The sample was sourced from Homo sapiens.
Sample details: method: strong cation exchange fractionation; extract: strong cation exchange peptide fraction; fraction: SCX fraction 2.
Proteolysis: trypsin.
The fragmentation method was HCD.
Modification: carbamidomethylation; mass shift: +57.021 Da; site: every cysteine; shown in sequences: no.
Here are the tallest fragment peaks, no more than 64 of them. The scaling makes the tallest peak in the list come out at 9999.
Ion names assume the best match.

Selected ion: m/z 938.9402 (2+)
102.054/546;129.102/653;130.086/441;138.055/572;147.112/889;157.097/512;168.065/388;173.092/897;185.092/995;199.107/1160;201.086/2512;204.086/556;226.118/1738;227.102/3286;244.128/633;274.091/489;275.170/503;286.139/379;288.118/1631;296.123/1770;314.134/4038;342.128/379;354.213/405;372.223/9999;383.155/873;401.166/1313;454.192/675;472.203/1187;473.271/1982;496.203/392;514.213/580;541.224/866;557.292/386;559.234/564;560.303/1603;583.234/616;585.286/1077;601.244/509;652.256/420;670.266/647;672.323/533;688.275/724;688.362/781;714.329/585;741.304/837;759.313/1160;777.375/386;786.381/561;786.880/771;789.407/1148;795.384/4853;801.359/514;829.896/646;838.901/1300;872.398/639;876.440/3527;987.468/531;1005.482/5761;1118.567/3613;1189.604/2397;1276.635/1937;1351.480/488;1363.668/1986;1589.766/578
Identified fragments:
- 147.11: y1
- 275.17: y2
- 372.22: y3
- 473.27: y4
- 560.30: y5
- 688.36: y6
- 789.41: y7
- 876.44: y8
- 1005.48: y9
- 1118.57: y10
- 1189.60: y11
- 1276.64: y12
- 1363.67: y13
- 1589.77: y15
- 795.38: y15 2+
- 838.90: y16 2+
- 201.09: b2
- 288.12: b3
- 514.21: b5
- 601.24: b6
- 688.28: b7
- 759.31: b8
- 872.40: b9
- 129.10: y1-H2O
- 130.09: y1-NH3
- 354.21: y3-H2O
- 987.47: y9-H2O
- 786.38: y15-H2O 2+
- 829.90: y16-H2O 2+
- 496.20: b5-H2O
- 583.23: b6-H2O
- 670.27: b7-H2O
- 741.30: b8-H2O
- 173.09: a2
- 157.10: internal-SP-CO
- 185.09: internal-SP
- 199.11: internal-TP
- 226.12: internal-PQ
- 227.10: internal-PE
- 286.14: internal-STP
- 296.12: internal-ESP-H2O
- 314.13: internal-ESP
- 401.17: internal-SPES
- 472.20: internal-PESSA
- 585.29: internal-PESSAI
- 102.05: imm(E)
- 786.88: y15-H2O 2+ 13C
ID: AESPESSAIESTQSTPQK
Confidence in the match: 99%
PTMs: none
Protein: Sister chromatid cohesion protein PDS5 homolog B (PDS5B, Q9NTI5)
Species: Homo sapiens
Order not shown by the fragments: A1-E2, P4-E5